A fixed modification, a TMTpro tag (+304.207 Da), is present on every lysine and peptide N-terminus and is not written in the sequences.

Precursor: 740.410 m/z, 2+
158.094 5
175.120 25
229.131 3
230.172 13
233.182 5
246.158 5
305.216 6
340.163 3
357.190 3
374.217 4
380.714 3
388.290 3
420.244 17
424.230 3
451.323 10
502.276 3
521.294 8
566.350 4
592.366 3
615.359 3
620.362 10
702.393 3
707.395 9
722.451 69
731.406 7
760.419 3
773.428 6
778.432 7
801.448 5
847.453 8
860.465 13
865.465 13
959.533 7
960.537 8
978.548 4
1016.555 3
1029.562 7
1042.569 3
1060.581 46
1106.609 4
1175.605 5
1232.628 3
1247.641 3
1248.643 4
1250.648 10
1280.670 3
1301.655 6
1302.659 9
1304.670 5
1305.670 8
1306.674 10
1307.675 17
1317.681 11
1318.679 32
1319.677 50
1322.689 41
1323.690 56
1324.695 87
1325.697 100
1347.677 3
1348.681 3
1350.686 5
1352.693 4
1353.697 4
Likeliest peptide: DTVSASLQQAR (high, 99%)
Modifications: only the fixed ones
Formula: C55[13C]7H107N17[15N]2O22
Calculated mass: 1478.8014 Da
Share of listed intensity explained: 28%
Taxon: Mus musculus
Order not shown by the fragments: none
Peak labels:
mz,ion
158.094,y1-NH3
175.120,y1
229.131,y2-NH3
246.158,y2
305.216,cleaved tag
357.190,y3-NH3
374.217,y3
420.244,b1
502.276,y4
521.294,b2
592.366,a3
615.359,y5
620.362,b3
702.393,y6
707.395,b4
731.406,parent-H2O++
760.419,b5-H2O
773.428,y7
778.432,b5
847.453,b6-H2O
860.465,y8
865.465,b6
959.533,y9
960.537,b7-H2O
978.548,b7
1042.569,y10-H2O
1060.581,y10
1106.609,b8

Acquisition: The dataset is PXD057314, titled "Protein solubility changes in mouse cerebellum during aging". Material from Mus musculus was analysed. Conditions of this sample: run type: fraction series; material: cerebellum; fraction: 54. Protease: trypsin. Peptides were fragmented with HCD and the spectra were recorded on Orbitrap Exploris 480.